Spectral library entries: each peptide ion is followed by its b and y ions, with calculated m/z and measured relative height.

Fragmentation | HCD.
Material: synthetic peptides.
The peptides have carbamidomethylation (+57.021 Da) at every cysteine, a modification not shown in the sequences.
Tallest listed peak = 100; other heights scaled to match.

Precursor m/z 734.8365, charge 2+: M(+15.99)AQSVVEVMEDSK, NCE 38
[147.113, 53] "y1"|[219.080, 71] "b2"|[234.145, 100] "y2"|[347.138, 72] "b3"|[349.172, 66] "y3"|[434.170, 12] "b4"|[478.214, 53] "y4"|[609.255, 95] "y5"
[661.319, 3] "y12 2+"|[708.323, 45] "y6"|[837.366, 48] "y7"|[936.434, 55] "y8"|[1035.503, 16] "y9"|[1122.535, 29] "y10"|[1250.593, 7] "y11"

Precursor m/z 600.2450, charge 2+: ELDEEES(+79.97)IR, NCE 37
[175.119, 100] "y1"|[243.134, 19] "b2"|[288.203, 81] "y2"|[358.161, 7] "b3"|[455.201, 15] "y3"|[584.244, 5] "y4"|[713.287, 10] "y5"|[957.356, 19] "y7"

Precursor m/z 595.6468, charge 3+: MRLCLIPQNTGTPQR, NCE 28
[175.119, 9] "y1"|[200.619, 2] "y3 2+"|[201.120, 4] "b3 2+"|[281.135, 5] "b4 2+"|[337.677, 11] "b5 2+"|[387.199, 1] "y7 2+"|[394.219, 4] "b6 2+"|[400.230, 12] "y3"
[401.233, 2] "b3"|[442.746, 2] "b7 2+"|[451.228, 2] "y8 2+"|[499.754, 72] "y9 2+"|[501.278, 4] "y4"|[506.775, 2] "b8 2+"|[556.296, 2] "y10 2+"|[558.299, 26] "y5"
[561.264, 12] "b4"|[614.320, 3] "b10 2+"|[659.347, 15] "y6"|[674.348, 49] "b5"|[692.854, 1] "y12 2+"|[773.390, 35] "y7"|[787.432, 100] "b6"|[901.449, 6] "y8"
[998.501, 37] "y9"|[1012.543, 6] "b8"|[1126.586, 1] "b9"

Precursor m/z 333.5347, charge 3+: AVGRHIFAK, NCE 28
[147.113, 59] "y1"|[171.113, 12] "b2"|[183.113, 2] "y3 2+"|[218.150, 55] "y2"|[239.655, 3] "y4 2+"|[261.151, 12] "b5 2+"|[317.693, 9] "b6 2+"|[365.218, 41] "y3"
[384.235, 12] "b4"|[386.235, 3] "y6 2+"|[391.227, 9] "b7 2+"|[414.746, 100] "y7 2+"|[464.280, 80] "y8 2+"|[478.302, 10] "y4"|[521.294, 43] "b5"|[615.361, 5] "y5"
[634.378, 10] "b6"|[781.447, 15] "b7"|[828.484, 3] "y7"

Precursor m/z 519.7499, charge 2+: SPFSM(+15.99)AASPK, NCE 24
[147.113, 2] "y1"|[185.092, 38] "b2"|[244.166, 29] "y2"|[331.198, 29] "y3"|[332.160, 19] "b3"|[402.235, 6] "y4"|[419.193, 8] "b4"|[427.707, 44] "y8 2+"
[473.272, 14] "y5"|[476.234, 100] "y9 2+"|[566.228, 2] "b5"|[620.307, 16] "y6"|[637.265, 4] "b6"|[707.339, 59] "y7"|[795.334, 11] "b8"|[854.408, 71] "y8"
[951.460, 2] "y9"